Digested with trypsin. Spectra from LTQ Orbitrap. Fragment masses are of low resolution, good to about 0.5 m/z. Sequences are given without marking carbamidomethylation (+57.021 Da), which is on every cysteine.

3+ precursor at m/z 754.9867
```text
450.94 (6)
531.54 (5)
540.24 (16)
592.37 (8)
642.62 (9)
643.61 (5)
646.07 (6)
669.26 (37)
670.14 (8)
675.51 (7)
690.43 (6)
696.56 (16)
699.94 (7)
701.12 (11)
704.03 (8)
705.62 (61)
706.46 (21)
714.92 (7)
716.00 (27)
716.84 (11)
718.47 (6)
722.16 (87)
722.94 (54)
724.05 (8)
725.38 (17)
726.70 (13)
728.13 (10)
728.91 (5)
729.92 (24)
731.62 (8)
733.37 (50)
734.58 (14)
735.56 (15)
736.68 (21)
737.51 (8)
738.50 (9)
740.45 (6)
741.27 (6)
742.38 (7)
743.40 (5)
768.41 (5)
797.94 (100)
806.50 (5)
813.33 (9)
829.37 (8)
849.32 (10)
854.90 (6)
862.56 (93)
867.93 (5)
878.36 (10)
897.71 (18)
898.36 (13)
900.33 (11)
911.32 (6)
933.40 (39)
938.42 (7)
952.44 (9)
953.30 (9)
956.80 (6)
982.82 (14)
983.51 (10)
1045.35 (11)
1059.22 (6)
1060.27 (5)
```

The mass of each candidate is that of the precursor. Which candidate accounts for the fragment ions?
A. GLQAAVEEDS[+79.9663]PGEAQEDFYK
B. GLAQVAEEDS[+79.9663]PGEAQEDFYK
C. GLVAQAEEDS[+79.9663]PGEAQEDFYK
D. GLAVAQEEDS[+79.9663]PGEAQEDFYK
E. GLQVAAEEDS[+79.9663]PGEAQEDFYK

E; GLQVAAEEDS[+79.9663]PGEAQEDFYK. b and y ions matched to peaks: 12 for A, 12 for B, 12 for C, 11 for D and 14 for E.

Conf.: 0.99
Peaks accounted for: y(13)(2+) 797.94 | y(14)(2+) 862.56 | prec-H3PO4(3+) 722.16 | y(12)(2+) 733.37 | y(16)(2+) 933.40 | b(7) 669.26 | y(15)(2+) 897.71 | b(6) 540.24 | y(17)(2+) 982.82 | y(7) 900.33 | y(5) 701.12 | y(14)-H3PO4(2+) 813.33 | y(6) 829.37 | y(10)(2+) 592.37 | b(7)+i 670.14 | b(17)-H3PO4(2+) 854.90